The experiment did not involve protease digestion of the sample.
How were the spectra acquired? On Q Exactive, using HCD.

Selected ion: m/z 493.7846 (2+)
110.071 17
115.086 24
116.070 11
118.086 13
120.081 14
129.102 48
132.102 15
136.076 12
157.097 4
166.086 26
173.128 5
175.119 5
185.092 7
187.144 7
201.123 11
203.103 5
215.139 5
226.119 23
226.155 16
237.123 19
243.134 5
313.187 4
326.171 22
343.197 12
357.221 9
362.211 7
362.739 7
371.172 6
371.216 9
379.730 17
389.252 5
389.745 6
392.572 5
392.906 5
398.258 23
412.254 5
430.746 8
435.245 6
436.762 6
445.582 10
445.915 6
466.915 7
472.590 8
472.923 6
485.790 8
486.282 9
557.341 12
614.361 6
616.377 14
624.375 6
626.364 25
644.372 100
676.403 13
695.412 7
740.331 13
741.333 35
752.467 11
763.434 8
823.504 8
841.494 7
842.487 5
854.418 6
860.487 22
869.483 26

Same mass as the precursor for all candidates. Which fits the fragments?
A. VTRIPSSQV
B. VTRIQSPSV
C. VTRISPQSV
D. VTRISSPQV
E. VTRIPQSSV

The peptide is VTRISSPQV (D). How many b and y ions does each candidate match? 6 for A, 6 for B, 6 for C, 9 for D and 6 for E.

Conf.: 0.99
Fragment assignments: b6 (644.37), b8 (869.48), b6-H2O (626.36), y3-NH3 (326.17), a6 (616.38), y1 (118.09), y3 (343.20), b5 (557.34), b2 (201.12), b7^2 (371.22), b3 (357.22), b7-H2O^2 (362.21), b8^2 (435.25), a2 (173.13)